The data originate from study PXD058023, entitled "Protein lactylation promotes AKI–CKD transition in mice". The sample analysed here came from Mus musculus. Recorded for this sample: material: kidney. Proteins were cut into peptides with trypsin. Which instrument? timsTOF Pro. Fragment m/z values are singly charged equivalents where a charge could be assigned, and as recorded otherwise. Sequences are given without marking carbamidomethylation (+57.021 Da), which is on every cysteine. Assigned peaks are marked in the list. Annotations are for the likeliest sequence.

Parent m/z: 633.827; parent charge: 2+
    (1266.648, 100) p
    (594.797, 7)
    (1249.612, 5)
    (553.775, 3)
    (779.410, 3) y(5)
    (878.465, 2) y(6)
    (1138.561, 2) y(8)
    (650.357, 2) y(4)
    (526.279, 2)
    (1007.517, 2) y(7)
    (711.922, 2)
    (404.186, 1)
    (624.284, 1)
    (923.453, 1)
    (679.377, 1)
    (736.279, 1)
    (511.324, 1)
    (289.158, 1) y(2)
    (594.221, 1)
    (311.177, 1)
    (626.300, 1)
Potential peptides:
1) KMEVEK[hydroxyisobutyryl]FNR	tentative, 40%
Precursor neutral mass: 1265.639 Da